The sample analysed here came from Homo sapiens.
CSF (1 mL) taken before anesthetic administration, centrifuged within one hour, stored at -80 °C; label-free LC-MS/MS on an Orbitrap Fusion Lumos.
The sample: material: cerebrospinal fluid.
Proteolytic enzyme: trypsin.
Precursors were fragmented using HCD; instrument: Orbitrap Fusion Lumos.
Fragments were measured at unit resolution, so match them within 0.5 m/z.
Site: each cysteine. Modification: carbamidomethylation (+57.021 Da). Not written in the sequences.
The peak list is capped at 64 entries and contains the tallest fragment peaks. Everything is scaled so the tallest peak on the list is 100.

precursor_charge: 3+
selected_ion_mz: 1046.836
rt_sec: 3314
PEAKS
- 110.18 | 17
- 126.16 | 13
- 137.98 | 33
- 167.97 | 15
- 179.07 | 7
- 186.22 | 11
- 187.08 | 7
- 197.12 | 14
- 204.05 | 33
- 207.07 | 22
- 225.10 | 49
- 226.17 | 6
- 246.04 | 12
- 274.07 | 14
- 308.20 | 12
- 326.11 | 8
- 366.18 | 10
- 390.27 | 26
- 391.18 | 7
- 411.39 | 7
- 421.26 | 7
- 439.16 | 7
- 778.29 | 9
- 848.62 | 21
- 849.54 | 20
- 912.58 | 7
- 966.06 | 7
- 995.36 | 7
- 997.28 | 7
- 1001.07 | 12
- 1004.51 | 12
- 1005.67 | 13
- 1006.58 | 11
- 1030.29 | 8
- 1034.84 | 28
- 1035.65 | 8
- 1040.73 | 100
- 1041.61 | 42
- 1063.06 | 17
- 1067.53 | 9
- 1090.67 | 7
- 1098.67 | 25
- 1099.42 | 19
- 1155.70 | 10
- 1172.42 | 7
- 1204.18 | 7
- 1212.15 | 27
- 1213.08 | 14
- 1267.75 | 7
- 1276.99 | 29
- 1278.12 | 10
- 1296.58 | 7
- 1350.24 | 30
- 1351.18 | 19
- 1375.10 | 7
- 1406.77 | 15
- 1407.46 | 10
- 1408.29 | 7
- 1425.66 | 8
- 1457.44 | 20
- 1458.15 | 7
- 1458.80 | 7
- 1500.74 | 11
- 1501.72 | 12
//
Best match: HSTIFENLAN[+0.9840]KADRDQYELLCLDNTR as its M+1 isotope
Probability: 0.65
Also possible: HSTIFENLANKADRDQ[+0.9840]YELLCLDNTR as its M+1 isotope, 0.25
Protein match: Serotransferrin (TF, P02787)
Explained peaks for the first candidate: 1040.73 = p-H2O^3, 225.10 = b2, 1350.24 = y22^2, 1276.99 = y21^2, 1212.15 = y20^2, 390.27 = y3, 1098.67 = y18^2, 207.07 = b2-H2O, 848.62 = y13^2 or b15-H2O^2, 1457.44 = y24^2, 1063.06 = y17^2, 110.18 = H immonium, 1406.77 = y23^2 or y11-H2O, 197.12 = a2, 1005.67 = y16^2, 1001.07 = y25^3, 308.20 = b3-H2O, 1004.51 = y8, 1500.74 = y25^2, 1067.53 = b18^2, 778.29 = y6, 1425.66 = b13-NH3, 326.11 = b3, 1296.58 = y10, 391.18 = y3 isotope, 439.16 = b4, 421.26 = b4-H2O, 1267.75 = y21-H2O^2, 1375.10 = b23^2, 912.58 = b16-H2O^2